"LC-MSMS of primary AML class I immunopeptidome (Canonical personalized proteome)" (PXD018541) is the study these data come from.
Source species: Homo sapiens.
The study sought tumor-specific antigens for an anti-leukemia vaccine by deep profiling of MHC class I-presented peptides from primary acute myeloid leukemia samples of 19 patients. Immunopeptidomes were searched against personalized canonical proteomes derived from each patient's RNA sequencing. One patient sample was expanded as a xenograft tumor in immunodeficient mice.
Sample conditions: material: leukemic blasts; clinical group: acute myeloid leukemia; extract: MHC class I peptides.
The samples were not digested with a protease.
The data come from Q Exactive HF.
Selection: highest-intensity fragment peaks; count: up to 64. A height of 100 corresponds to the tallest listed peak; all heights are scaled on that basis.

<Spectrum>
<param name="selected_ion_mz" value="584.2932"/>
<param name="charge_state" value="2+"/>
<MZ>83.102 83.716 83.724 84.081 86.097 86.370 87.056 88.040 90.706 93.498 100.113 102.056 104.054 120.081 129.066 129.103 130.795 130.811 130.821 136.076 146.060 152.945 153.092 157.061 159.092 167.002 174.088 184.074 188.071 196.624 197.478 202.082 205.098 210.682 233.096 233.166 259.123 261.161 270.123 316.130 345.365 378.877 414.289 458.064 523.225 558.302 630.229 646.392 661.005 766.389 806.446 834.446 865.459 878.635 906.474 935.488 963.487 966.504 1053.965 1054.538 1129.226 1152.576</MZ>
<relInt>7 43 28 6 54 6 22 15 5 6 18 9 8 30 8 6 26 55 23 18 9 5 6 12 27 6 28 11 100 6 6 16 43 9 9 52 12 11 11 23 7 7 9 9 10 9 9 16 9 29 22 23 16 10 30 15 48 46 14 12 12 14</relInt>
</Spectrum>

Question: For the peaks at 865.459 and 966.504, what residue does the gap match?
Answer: Observed 101.045, residue mass 101.048, matched to threonine (T).

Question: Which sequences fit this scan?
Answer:
  NSTVRLYEW, 0.99

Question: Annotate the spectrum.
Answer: imm(L/I) 86.097, a1 87.056, imm(E) 102.056, imm(Y) 136.076, imm(W) 159.092, a2 174.088, b2-H2O 184.074, b2 202.082, y1 205.098, y2-H2O 316.130, b5 558.302, y5 766.389, b7 834.446, y6 865.459, b8 963.487, y7 966.504

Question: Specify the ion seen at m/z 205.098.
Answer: m/z 205.098 represents y1, namely the last residue (W), charge 1+.

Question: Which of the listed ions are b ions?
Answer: b2, b5, b7 and b8.